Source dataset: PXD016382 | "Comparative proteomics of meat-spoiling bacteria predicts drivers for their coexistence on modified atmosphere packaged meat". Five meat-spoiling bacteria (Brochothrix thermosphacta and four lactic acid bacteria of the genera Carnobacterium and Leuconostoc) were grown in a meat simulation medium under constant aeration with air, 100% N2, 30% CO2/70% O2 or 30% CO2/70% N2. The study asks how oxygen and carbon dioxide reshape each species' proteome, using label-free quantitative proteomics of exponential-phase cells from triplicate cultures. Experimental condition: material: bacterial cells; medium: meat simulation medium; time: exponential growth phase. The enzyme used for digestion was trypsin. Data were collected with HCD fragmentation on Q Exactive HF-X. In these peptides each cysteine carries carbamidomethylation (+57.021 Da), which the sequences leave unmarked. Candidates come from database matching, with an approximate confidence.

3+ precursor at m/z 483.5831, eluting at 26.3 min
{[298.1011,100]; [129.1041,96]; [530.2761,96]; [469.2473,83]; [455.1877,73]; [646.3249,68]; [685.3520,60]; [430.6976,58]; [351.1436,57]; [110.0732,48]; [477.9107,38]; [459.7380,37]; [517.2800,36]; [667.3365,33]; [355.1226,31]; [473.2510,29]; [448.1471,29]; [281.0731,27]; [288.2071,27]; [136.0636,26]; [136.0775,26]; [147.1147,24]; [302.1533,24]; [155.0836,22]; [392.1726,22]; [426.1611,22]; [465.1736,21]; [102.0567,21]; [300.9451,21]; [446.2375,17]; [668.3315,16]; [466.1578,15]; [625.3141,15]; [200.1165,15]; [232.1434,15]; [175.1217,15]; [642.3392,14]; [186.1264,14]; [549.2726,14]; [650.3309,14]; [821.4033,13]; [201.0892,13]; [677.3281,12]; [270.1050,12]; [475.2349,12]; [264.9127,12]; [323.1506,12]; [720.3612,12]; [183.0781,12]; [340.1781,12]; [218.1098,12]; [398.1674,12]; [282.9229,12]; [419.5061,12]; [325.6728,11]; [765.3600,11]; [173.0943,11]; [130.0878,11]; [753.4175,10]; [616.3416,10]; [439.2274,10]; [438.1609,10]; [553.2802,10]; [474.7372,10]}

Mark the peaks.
{"530.2761": "y5", "685.3520": "b6", "110.0732": "imm H", "477.9107": "precursor-17(3+)", "459.7380": "y9(2+)", "667.3365": "y6", "473.2510": "y4", "136.0775": "imm Y", "668.3315": "b6-17", "625.3141": "y12(2+)", "200.1165": "b1", "175.1217": "y1", "821.4033": "y8"}

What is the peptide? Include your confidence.
[+43.0058]-RPYAPGPHGPNSR
Est. probability: 85%
Next best: something unlisted (15%)

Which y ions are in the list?
y1, y4, y5, y6, y8, y9 and y12.

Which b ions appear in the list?
b1 and b6.

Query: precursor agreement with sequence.
Calculated m/z 483.5762 implies an error of +14.2 ppm.

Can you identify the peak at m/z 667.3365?
For m/z 667.3365, the assignment is y6: the last 6 residues (HGPNSR), charge 1+.